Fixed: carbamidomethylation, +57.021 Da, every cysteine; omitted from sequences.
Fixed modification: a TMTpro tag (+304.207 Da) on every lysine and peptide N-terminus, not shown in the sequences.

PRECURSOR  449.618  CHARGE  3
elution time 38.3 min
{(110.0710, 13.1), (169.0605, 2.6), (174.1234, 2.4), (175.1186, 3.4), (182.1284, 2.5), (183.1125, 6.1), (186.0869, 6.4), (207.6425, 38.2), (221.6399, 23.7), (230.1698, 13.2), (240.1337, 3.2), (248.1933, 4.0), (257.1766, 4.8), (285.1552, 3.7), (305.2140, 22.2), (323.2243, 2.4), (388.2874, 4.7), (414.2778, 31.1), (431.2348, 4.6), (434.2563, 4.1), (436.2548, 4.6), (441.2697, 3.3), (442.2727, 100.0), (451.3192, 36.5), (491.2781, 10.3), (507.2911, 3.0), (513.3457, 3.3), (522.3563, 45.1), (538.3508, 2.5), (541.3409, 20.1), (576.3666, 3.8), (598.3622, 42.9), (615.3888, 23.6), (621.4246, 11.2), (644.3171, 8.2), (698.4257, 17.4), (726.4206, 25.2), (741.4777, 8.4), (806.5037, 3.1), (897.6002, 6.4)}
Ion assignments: 442.2727 b1, 522.3563 y2, 598.3622 b3, 451.3192 y1, 414.2778 a1, 726.4206 b4, 221.6399 b1^2+, 305.2140 cleaved tag, 541.3409 b2, 698.4257 a4, 110.0710 imm(H), 621.4246 y3, 186.0869 GQ internal, 285.1552 VGQ internal, 513.3457 a2, 806.5037 y5
Rank 1: HVGQVAK (very strong)
Mods: only the fixed ones; Chemical formula: C48[13C]14H105N13[15N]4O15; Intensity explained: 70%; Bond coverage: 6 of 6; Species: Mus musculus; Measured neutral mass: 1345.832 Da; Residues whose order the peaks leave open: none

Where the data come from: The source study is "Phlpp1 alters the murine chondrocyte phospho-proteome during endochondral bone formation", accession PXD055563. The biological source of the sample is Mus musculus. Sample details: material: chondrocytes; extract: total protein (unenriched); fraction: 10. Digestion enzyme: trypsin. Measurements were performed with Orbitrap Fusion Lumos as the instrument.